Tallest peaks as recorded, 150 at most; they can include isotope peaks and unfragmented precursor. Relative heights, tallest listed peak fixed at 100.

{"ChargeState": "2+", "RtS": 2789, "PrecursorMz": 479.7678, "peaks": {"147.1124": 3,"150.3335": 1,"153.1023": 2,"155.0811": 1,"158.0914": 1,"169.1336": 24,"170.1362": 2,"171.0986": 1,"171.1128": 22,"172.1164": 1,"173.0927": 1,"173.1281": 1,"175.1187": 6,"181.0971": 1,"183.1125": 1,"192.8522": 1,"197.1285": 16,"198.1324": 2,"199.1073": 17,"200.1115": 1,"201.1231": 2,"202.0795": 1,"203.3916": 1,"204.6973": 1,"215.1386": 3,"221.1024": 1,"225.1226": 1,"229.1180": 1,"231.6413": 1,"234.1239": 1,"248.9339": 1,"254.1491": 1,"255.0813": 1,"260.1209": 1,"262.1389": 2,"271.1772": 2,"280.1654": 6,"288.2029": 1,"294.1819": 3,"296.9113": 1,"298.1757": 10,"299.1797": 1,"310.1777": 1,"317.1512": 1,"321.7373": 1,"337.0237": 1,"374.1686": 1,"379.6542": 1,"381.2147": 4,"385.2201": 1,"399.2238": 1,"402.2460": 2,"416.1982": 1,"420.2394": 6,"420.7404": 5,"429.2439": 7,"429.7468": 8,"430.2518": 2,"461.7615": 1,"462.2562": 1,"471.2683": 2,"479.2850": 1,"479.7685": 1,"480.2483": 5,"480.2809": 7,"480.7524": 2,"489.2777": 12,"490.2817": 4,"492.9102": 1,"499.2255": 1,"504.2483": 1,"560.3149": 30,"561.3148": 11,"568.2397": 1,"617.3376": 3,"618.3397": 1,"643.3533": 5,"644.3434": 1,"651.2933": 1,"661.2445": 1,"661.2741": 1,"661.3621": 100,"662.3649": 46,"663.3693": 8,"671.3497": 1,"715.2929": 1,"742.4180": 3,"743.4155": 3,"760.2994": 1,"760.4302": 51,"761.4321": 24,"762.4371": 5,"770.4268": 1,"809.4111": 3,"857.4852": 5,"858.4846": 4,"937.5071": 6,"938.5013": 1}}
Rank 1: TPVTASNIR
P(correct): 99%
Other candidates: none found
Calculated mass: 957.5243 Da; Precursor error: -3.4 ppm; From protein: DNA-directed RNA polymerase subunit beta (rpoB, Q6MJ09); Residues: 14-22; Observed mass: 957.521 Da; Residues the ladder does not order: none
Labelled peaks: internal TA-H2O 155.0811, y1-NH3 158.0914, internal PV-CO 169.1336, internal PV-CO M+1 170.1362, a2 171.1128, a2 M+1 172.1164, internal TA 173.0927, internal VT-CO 173.1281, y1 175.1187, b2-H2O 181.0971, internal VT-H2O 183.1125, internal PV 197.1285, internal PV M+1 198.1324, b2 199.1073, b2 M+1 200.1115, internal VT 201.1231, y2-NH3 271.1772, b3-H2O 280.1654, y2 288.2029, b3 298.1757, b3 M+1 299.1797, internal TASN 374.1686, b4-H2O 381.2147, y3-NH3 385.2201, b4 399.2238, y3 402.2460, y8-H2O²⁺ 420.2394, y8-H2O²⁺ M+1 420.7404, y8²⁺ 429.2439, y8²⁺ M+1 429.7468, y8²⁺ M+2 430.2518, y4-H2O 471.2683, p²⁺ 479.7685, y4 489.2777, y4 M+1 490.2817, y5 560.3149, y5 M+1 561.3148, y6-H2O 643.3533, y6 661.3621, y6 M+1 662.3649, y6 M+2 663.3693, y7-H2O 742.4180, y7-H2O M+1 743.4155, y7 760.4302, y7 M+1 761.4321, y7 M+2 762.4371, y8 857.4852, y8 M+1 858.4846

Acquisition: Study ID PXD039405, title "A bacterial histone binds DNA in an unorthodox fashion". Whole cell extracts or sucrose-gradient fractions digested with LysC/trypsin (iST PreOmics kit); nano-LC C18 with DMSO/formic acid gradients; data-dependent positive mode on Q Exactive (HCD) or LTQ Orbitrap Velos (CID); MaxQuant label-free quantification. Peptides were generated by digestion with trypsin. The spectra were recorded with HCD fragmentation.